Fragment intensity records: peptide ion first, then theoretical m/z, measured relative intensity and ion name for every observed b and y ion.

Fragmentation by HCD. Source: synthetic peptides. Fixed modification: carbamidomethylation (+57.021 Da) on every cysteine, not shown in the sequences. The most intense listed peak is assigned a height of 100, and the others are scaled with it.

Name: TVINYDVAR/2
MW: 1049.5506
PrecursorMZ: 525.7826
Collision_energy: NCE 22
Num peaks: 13
175.119 2 y1
201.123 66 b2
246.156 3 y2
314.207 10 b3
345.224 3 y3
425.725 36 y7^2+
428.250 4 b4
460.251 10 y4
475.259 3 y8^2+
591.314 2 b5
623.315 19 y5
737.358 45 y6
850.442 100 y7

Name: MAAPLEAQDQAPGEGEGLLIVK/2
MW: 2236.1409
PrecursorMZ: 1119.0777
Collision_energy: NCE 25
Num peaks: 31
147.113 2 y1
203.085 1 b2
246.181 8 y2
274.122 3 b3
359.265 8 y3
472.349 5 y4
484.259 4 b5
613.301 12 b6
642.455 5 y6
684.339 7 b7
771.497 1 y7
812.397 9 b8
828.519 10 y8
877.452 2 y17^2+
927.424 6 b9
982.520 100 y19^2+
1014.583 4 y10
1018.039 26 y20^2+
1055.483 14 b10
1111.636 84 y11
1126.520 38 b11
1182.673 22 y12
1310.731 9 y13
1409.637 3 b14
1425.758 16 y14
1553.817 13 y15
1624.854 15 y16
1753.897 5 y17
1878.890 3 b19
1964.033 2 y19
1991.974 1 b20

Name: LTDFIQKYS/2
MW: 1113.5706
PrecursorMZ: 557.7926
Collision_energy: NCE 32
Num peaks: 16
106.050 18 y1
215.139 92 b2
269.113 31 y2
330.166 56 b3
393.213 11 y6^2+
397.208 100 y3
477.234 51 b4
525.267 60 y4
590.318 14 b5
638.351 41 y5
718.377 11 b6
785.419 40 y6
846.472 6 b7
900.446 68 y7
1001.494 46 y8
1009.535 5 b8

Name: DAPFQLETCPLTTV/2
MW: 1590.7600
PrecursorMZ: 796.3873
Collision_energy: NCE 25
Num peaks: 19
118.086 5 y1
187.071 5 b2
219.134 100 y2
284.124 10 b3
320.182 35 y3
431.193 7 b4
530.318 82 y5
559.251 27 b5
672.335 61 b6
690.349 27 y6
791.397 16 y7
801.378 28 b7
902.425 23 b8
920.439 21 y8
1033.523 9 y9
1062.456 35 b9
1161.582 4 y10
1272.593 13 b11
1373.641 14 b12